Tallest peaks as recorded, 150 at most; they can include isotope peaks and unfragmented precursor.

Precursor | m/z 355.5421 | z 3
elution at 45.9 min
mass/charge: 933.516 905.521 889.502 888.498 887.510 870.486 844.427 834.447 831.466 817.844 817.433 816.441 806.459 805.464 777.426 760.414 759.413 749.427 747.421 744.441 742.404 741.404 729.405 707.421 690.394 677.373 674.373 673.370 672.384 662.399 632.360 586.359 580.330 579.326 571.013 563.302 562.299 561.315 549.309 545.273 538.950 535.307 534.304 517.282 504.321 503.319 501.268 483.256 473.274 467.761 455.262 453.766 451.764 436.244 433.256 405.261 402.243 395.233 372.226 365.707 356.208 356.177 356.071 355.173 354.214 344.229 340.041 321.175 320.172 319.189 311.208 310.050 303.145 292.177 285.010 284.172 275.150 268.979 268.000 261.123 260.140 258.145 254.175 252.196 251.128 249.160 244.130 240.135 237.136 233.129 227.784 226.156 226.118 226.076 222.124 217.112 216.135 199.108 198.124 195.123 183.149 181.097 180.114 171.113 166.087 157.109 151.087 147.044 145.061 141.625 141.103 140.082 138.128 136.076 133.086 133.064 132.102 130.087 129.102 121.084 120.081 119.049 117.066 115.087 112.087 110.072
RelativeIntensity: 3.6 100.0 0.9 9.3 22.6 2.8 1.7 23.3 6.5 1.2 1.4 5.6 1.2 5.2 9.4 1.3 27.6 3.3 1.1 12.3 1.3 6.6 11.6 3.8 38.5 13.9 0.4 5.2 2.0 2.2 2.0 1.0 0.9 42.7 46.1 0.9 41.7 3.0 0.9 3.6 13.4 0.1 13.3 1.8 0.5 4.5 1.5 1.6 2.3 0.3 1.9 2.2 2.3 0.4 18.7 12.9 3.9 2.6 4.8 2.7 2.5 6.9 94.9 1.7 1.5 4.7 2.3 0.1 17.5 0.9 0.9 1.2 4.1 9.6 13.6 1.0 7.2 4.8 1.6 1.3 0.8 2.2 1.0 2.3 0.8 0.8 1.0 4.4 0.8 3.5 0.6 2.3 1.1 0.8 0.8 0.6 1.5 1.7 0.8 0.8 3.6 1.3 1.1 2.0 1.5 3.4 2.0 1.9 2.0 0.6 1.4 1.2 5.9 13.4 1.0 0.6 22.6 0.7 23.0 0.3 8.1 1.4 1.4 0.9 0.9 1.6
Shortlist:
1. RYLEKSGVL | high
Mods: none
Molecular formula: C48H81N13O14
Matched intensity: 45%
Bond coverage: 7 of 8
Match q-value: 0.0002
From protein: c-Myc-binding protein (MYCBP, Q99417)
Precursor neutral mass: 1063.604 Da
Order taken from the database: R1-Y2
Annotation:
- 112.087: imm. R-NH3
- 132.102: y1+
- 136.076: imm. Y
- 226.118: internal SGV-H2O
- 244.130: internal SGV
- 292.177: a2+
- 303.145: b2-NH3+
- 320.172: b2+
- 321.175: b2+ M+1
- 372.226: internal KSGV
- 405.261: a3+
- 433.256: b3+
- 503.319: y5+
- 504.321: y5+ M+1
- 534.304: a4+
- 535.307: a4+ M+1
- 545.273: b4-NH3+
- 562.299: b4+
- 563.302: b4+ M+1
- 632.360: y6+
- 662.399: a5+
- 672.384: b5-H2O+
- 673.370: b5-NH3+
- 674.373: b5-NH3+ M+1
- 690.394: b5+
- 749.427: a6+
- 759.413: b6-H2O+
- 760.414: b6-H2O+ M+1
- 777.426: b6+
- 816.441: b7-H2O+
- 834.447: b7+
- 905.521: a8+
- 933.516: b8+

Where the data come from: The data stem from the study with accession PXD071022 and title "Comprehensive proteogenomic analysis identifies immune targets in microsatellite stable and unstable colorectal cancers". Sample from Homo sapiens. The sample: material: primary tumor tissue (large intestine); clinical group: colorectal adenocarcinoma; extract: HLA class I peptides (W6/32 immunoprecipitation). No digest: the peptides were measured without adding a protease. Spectrometer: Orbitrap Ascend.